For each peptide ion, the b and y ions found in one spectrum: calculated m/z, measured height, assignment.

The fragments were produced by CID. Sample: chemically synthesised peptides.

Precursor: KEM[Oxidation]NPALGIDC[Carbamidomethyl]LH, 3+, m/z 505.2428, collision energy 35
```text
156.077/3% <y1>
203.094/1% <b3++>
215.099/1% <y3++>
258.145/1% <b2>
260.115/1% <b4++>
269.161/3% <y2>
272.613/2% <y4++>
308.642/27% <b5++>
329.155/14% <y5++>
344.160/59% <b6++>
357.666/31% <y6++>
400.702/75% <b7++>
405.180/3% <b3>
414.208/60% <y7++>
429.191/54% <y3>
429.213/54% <b8++>
485.755/86% <b9++>
498.253/3% <y9++>
519.223/23% <b4>
543.268/6% <b10++>
544.218/97% <y4>
555.274/1% <y10++>
616.276/1% <b5>
623.284/5% <b11++>
657.302/28% <y5>
679.826/5% <b12++>
687.313/61% <b6>
714.324/100% <y6>
800.397/23% <b7>
827.408/48% <y7>
857.419/19% <b8>
898.445/1% <y8>
970.503/1% <b9>
995.498/1% <y9>
```

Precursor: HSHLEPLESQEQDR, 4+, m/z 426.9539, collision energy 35
```text
121.391/1% <b3+++>
159.085/1% <b4+++>
175.119/1% <y1>
202.099/1% <b5+++>
209.606/1% <y3++>
225.098/1% <b2>
234.450/1% <b6+++>
238.124/1% <b4++>
272.145/1% <b7+++>
274.127/3% <y4++>
290.146/4% <y2>
302.646/2% <b5++>
315.159/3% <b8+++>
338.156/9% <y5++>
344.170/8% <b9+++>
351.172/2% <b6++>
362.157/1% <b3>
386.856/8% <b10+++>
407.714/5% <b7++>
418.204/100% <y3>
429.870/1% <b11+++>
446.194/1% <y7++>
472.235/29% <b8++>
472.557/26% <b12+++>
475.241/1% <b4>
494.239/1% <y12+++>
502.736/1% <y8++>
510.899/1% <b13+++>
515.751/17% <b9++>
523.250/1% <y13+++>
547.247/27% <y4>
551.262/1% <y9++>
579.781/12% <b10++>
604.284/3% <b5>
644.302/2% <b11++>
672.326/1% <y11++>
675.306/1% <y5>
701.337/1% <b6>
708.331/1% <b12++>
762.338/1% <y6>
784.371/1% <y13++>
814.421/1% <b7>
891.380/1% <y7>
943.463/1% <b8>
1030.495/1% <b9>
```

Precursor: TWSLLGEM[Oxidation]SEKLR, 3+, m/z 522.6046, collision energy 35
```text
175.119/1% <y1>
208.653/1% <y3++>
273.174/1% <y4++>
288.134/26% <b2>
288.203/26% <y2>
316.690/1% <y5++>
375.166/2% <b3>
390.208/2% <y6++>
416.298/1% <y3>
454.729/2% <y7++>
483.240/16% <y8++>
488.250/2% <b4>
539.782/10% <y9++>
545.341/1% <y4>
596.324/7% <y10++>
601.334/2% <b5>
632.373/2% <y5>
639.805/100% <b11++>
639.840/100% <y11++>
658.356/7% <b6>
696.347/1% <b12++>
732.879/4% <y12++>
779.408/1% <y6>
787.398/1% <b7>
908.451/1% <y7>
965.472/1% <y8>
1078.556/1% <y9>
1150.509/1% <b10>
```

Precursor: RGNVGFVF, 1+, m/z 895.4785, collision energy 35
```text
265.155/1% <y2>
328.173/7% <b3>
412.223/1% <y3>
427.241/6% <b4>
469.245/1% <y4>
484.263/9% <b5>
568.313/2% <y5>
631.331/29% <b6>
682.356/2% <y6>
730.399/100% <b7>
739.377/2% <y7>
```

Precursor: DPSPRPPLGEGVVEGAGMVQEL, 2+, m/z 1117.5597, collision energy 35
```text
389.203/6% <y3>
397.172/1% <b4>
488.271/6% <y4>
552.278/1% <b11++>
553.273/8% <b5>
619.312/2% <y5>
650.326/1% <b6>
651.346/1% <b13++>
676.333/7% <y6>
715.867/1% <b14++>
744.378/1% <b15++>
747.371/5% <y7>
747.378/5% <b7>
779.897/3% <b16++>
804.392/24% <y8>
808.407/10% <b17++>
860.462/13% <b8>
873.928/18% <b18++>
917.484/4% <b9>
919.477/3% <y18++>
923.462/37% <b19++>
933.435/24% <y9>
968.004/100% <y19++>
987.491/62% <b20++>
1011.520/53% <y20++>
1032.503/20% <y10>
1046.526/15% <b10>
1052.012/95% <b21++>
1060.046/35% <y21++>
1103.548/2% <b11>
1131.571/3% <y11>
1188.593/7% <y12>
1202.616/26% <b12>
1301.685/45% <b13>
1317.635/2% <y13>
1374.657/16% <y14>
1430.727/45% <b14>
1487.741/9% <y15>
1487.749/9% <b15>
1558.786/34% <b16>
1584.794/2% <y16>
1615.807/7% <b17>
1681.847/24% <y17>
1746.848/18% <b18>
1837.948/1% <y18>
1845.916/29% <b19>
1935.000/2% <y19>
1973.975/1% <b20>
```

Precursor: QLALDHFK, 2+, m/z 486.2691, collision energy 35
```text
147.113/3% <y1>
242.150/25% <b2>
294.181/21% <y2>
313.187/12% <b3>
330.179/1% <y5++>
339.682/2% <b6++>
365.698/13% <y6++>
413.216/4% <b7++>
422.240/6% <y7++>
426.271/5% <b4>
431.240/43% <y3>
541.298/10% <b5>
546.267/31% <y4>
659.351/30% <y5>
678.357/7% <b6>
730.388/100% <y6>
825.425/14% <b7>
843.472/1% <y7>
```

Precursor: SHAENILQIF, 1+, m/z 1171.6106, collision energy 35
```text
407.229/1% <y3>
425.178/1% <b4>
520.313/1% <y4>
539.221/3% <b5>
633.397/1% <y5>
652.305/19% <b6>
747.440/4% <y6>
765.389/21% <b7>
876.483/7% <y7>
893.448/40% <b8>
947.520/1% <y8>
1006.532/100% <b9>
1084.579/1% <y9>
```

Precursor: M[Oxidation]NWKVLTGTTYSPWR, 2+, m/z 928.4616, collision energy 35
```text
262.086/1% <b2>
361.198/1% <y2>
445.234/1% <b7++>
448.165/17% <b3>
458.251/10% <y3>
473.744/1% <b8++>
484.235/2% <y8++>
524.268/1% <b9++>
534.759/1% <y9++>
545.283/12% <y4>
574.792/2% <b10++>
576.260/5% <b4>
591.301/1% <y10++>
656.324/1% <b11++>
675.328/20% <b5>
699.840/3% <b12++>
704.883/7% <y12++>
708.346/8% <y5>
748.366/3% <b13++>
788.412/13% <b6>
797.922/12% <y13++>
809.394/9% <y6>
841.406/6% <b14++>
854.944/7% <y14++>
889.460/14% <b7>
910.442/100% <y7>
946.482/2% <b8>
967.463/38% <y8>
1047.529/5% <b9>
1068.511/39% <y9>
1148.577/5% <b10>
1181.595/63% <y10>
1280.663/45% <y11>
1311.640/4% <b11>
1398.672/4% <b12>
1408.758/16% <y12>
1594.838/1% <y13>
1681.804/3% <b14>
```

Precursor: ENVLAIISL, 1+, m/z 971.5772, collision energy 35
```text
332.218/1% <y3>
343.161/1% <b3>
445.302/1% <y4>
456.245/4% <b4>
516.339/2% <y5>
527.282/18% <b5>
629.423/3% <y6>
640.366/87% <b6>
728.492/2% <y7>
753.451/100% <b7>
840.483/98% <b8>
842.535/1% <y8>
```

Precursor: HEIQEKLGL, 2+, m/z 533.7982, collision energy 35
```text
189.123/5% <y2>
254.629/1% <b4++>
267.109/67% <b2>
280.176/1% <y5++>
302.207/12% <y3>
319.151/1% <b5++>
344.205/4% <y6++>
380.193/20% <b3>
383.198/5% <b6++>
439.740/100% <b7++>
465.269/1% <y8++>
468.251/38% <b8++>
508.251/21% <b4>
559.345/16% <y5>
637.294/38% <b5>
687.404/22% <y6>
765.389/48% <b6>
800.488/94% <y7>
878.473/4% <b7>
929.530/29% <y8>
935.495/1% <b8>
```

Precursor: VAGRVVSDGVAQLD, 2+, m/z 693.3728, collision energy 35
```text
228.134/1% <b3>
247.129/5% <y2>
335.206/1% <b7++>
375.187/5% <y3>
384.235/2% <b4>
421.230/1% <b9++>
446.225/11% <y4>
470.764/8% <b10++>
483.304/4% <b5>
506.283/4% <b11++>
545.293/1% <y5>
570.312/55% <b12++>
582.372/35% <b6>
602.314/6% <y6>
608.320/5% <y12++>
626.854/100% <b13++>
669.404/7% <b7>
717.341/4% <y7>
784.431/10% <b8>
804.373/23% <y8>
841.453/5% <b9>
903.442/3% <y9>
940.521/42% <b10>
1002.510/1% <y10>
1011.558/21% <b11>
1139.617/19% <b12>
1158.611/1% <y11>
1215.633/1% <y12>
1252.701/1% <b13>
1286.670/1% <y13>
```

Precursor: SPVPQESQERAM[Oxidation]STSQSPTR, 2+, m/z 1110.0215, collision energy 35
```text
460.251/11% <y4>
588.310/17% <y5>
619.301/14% <y11++>
638.314/11% <b6>
675.342/23% <y6>
725.346/21% <b7>
772.854/3% <b14++>
776.390/16% <y7>
791.368/100% <y14++>
853.405/4% <b8>
863.422/41% <y8>
880.399/7% <b16++>
972.442/20% <b18++>
982.448/59% <b9>
1010.457/18% <y9>
1017.979/75% <y18++>
1081.494/28% <y10>
1138.549/18% <b10>
1209.586/10% <b11>
1237.595/70% <y11>
1443.653/5% <b13>
1544.701/15% <b14>
1581.729/44% <y14>
```

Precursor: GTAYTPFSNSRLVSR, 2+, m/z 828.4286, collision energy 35
```text
262.151/10% <y2>
361.219/7% <y3>
393.177/14% <b4>
416.243/2% <y7++>
474.303/35% <y4>
494.225/19% <b5>
533.294/28% <y9++>
581.820/100% <y10++>
591.277/25% <b6>
630.405/17% <y5>
632.344/54% <y11++>
648.323/12% <b12++>
713.875/69% <y12++>
717.437/27% <y6>
738.346/18% <b7>
741.373/18% <b14++>
749.394/32% <y13++>
799.918/45% <y14++>
831.480/2% <y7>
918.512/12% <y8>
939.421/6% <b9>
1026.453/3% <b10>
1065.580/5% <y9>
1162.633/75% <y10>
1182.554/48% <b11>
1263.680/17% <y11>
1295.638/7% <b12>
1394.706/30% <b13>
1426.744/1% <y12>
1481.738/45% <b14>
1497.781/1% <y13>
```